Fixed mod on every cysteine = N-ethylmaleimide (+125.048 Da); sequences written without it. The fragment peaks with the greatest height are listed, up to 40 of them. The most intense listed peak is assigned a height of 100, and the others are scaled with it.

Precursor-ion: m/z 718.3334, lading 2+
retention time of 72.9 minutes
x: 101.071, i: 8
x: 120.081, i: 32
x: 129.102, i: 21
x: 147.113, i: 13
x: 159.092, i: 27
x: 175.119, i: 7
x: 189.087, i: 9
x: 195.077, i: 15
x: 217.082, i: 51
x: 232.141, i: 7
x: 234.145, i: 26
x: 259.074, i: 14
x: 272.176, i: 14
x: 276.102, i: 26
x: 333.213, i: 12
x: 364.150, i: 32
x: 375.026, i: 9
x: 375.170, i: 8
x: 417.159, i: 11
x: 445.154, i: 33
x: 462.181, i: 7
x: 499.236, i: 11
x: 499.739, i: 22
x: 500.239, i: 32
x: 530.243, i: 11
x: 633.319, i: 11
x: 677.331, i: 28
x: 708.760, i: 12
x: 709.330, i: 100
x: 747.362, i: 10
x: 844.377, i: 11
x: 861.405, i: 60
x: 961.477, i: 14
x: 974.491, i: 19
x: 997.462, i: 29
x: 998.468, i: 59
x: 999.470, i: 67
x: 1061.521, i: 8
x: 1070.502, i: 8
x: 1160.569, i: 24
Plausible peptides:
  QM(+15.99)WINNGNEVSK, 99%
Theoretical neutral mass: 1434.6562 Da
Explained intensity: 46%
Cleavages seen: 8 of 11
From protein: phosphoinositide 5-phosphatase (Synj, Q5U0V7)
Protein positions: 440-451
Taxon: Drosophila melanogaster
Precursor neutral mass: 1434.652 Da
Order not fixed by the main ion series: Q1-M2, G7-E9
Ions assigned:
- a1, 101.07
- y1-H2O, 129.10
- y1, 147.11
- Imm-W, 159.09
- y2, 234.15
- b2-NH3, 259.07
- b2, 276.10
- y3, 333.21
- b3-NH3, 445.15
- b3, 462.18
- y6, 633.32
- p-H2O^2, 709.33
- y7, 747.36
- y8-NH3, 844.38
- y8, 861.41
- y9, 974.49
- y10, 1160.57

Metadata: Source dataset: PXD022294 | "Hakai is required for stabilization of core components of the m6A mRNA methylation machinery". Sample: Drosophila melanogaster. Conditions of this sample: strain: S2R+; material: cells; genotype: control knockdown (lacZ dsRNA). Cleavage enzyme: trypsin. Which instrument and fragmentation? Q Exactive Plus and HCD.